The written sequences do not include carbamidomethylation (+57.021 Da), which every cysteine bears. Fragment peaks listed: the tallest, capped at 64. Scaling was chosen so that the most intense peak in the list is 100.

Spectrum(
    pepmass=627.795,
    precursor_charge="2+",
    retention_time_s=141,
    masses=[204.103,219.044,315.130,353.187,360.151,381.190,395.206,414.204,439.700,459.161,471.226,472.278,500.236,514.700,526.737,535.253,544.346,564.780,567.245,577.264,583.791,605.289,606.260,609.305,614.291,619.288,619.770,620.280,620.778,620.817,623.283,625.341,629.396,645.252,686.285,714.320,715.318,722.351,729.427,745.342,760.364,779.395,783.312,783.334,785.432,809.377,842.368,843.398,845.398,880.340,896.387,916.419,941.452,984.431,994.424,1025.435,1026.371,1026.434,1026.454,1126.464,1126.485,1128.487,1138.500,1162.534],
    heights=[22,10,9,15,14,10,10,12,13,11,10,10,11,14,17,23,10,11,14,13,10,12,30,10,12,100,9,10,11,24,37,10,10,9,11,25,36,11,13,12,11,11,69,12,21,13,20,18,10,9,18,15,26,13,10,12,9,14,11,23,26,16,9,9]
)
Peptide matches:
- KTEICQTCSK	confident, 99%
Modified residues: only the fixed ones | Backbone bonds with an ion: 6 of 9 | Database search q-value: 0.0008 | Residues whose order the peaks leave open: T7-K10
Peak identities:
m/z 439.700: y7-H2O++
m/z 472.278: b4
m/z 606.260: y5-NH3
m/z 614.291: b5-H2O
m/z 619.288: prec-NH3++
m/z 623.283: y5
m/z 760.364: b6
m/z 783.312: y6
m/z 843.398: b7-H2O
m/z 896.387: y7
m/z 1025.435: y8
m/z 1026.434: y8 13C
m/z 1126.485: y9

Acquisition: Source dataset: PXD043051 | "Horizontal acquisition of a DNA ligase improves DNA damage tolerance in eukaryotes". Sample: Adineta vaga. The sample: material: whole animal soluble protein extract. The protease here was trypsin. Measured on timsTOF Pro.